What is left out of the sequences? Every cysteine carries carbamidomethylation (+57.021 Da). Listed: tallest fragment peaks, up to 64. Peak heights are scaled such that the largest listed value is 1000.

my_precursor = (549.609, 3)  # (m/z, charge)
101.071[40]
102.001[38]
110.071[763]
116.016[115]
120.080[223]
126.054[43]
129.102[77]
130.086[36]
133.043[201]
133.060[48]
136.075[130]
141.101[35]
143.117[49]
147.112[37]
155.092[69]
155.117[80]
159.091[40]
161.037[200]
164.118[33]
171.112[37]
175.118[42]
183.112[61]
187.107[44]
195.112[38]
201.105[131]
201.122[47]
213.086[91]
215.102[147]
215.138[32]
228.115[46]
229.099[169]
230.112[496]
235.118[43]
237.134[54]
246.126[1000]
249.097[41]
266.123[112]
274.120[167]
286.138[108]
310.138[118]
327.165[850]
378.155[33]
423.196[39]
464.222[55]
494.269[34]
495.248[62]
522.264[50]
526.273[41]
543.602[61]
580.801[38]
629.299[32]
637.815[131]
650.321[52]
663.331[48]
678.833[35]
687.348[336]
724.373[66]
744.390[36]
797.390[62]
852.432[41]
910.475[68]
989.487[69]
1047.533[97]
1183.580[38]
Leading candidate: CIVDAVHQFIHPPN, confident
Modifications: only the fixed ones
Cleavages seen: 9 of 13
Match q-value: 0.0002
Source protein: Transketolase (bma-tkt-1, A0A0K0IYT1)
Location: 609-622
Precursor neutral mass: 1645.805 Da
Fragment matches:
101.071[40] = Q immonium
102.001[38] = unassigned
110.071[763] = H immonium
116.016[115] = unassigned
120.080[223] = F immonium
126.054[43] = unassigned
129.102[77] = unassigned
130.086[36] = unassigned
133.043[201] = a1
133.060[48] = y1
136.075[130] = unassigned
141.101[35] = unassigned
143.117[49] = AV-CO internal
147.112[37] = unassigned
155.092[69] = unassigned
155.117[80] = unassigned
159.091[40] = unassigned
161.037[200] = unassigned
164.118[33] = unassigned
171.112[37] = AV internal
175.118[42] = unassigned
183.112[61] = unassigned
187.107[44] = VD-CO internal
195.112[38] = PP internal
201.105[131] = unassigned
201.122[47] = unassigned
213.086[91] = y2-NH3
215.102[147] = VD internal
215.138[32] = unassigned
228.115[46] = unassigned
229.099[169] = unassigned
230.112[496] = y2
235.118[43] = HP internal
237.134[54] = VH internal
246.126[1000] = a2
249.097[41] = unassigned
266.123[112] = HQ internal
274.120[167] = b2
286.138[108] = VDA internal
310.138[118] = y3-NH3
327.165[850] = y3
378.155[33] = unassigned
423.196[39] = DAVH internal
464.222[55] = y4
494.269[34] = unassigned
495.248[62] = y8^2
522.264[50] = unassigned
526.273[41] = HQFI internal
543.602[61] = precursor-H2O^3
580.801[38] = unassigned
629.299[32] = y11-NH3^2
637.815[131] = y11^2
650.321[52] = unassigned
663.331[48] = unassigned
678.833[35] = y12-NH3^2
687.348[336] = y12^2
724.373[66] = y6
744.390[36] = unassigned
797.390[62] = unassigned
852.432[41] = y7
910.475[68] = unassigned
989.487[69] = y8
1047.533[97] = unassigned
1183.580[38] = b10

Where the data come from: Organism(s): Brugia malayi. Sample details: material: microfilariae; time: microfilariae; treatment: PNGase F deglycosylation in 18O water; extract: total tryptic peptides (no enrichment). Enzymatic digestion was performed using trypsin. The peptide ions were fragmented by HCD; the mass spectrometer was Q Exactive.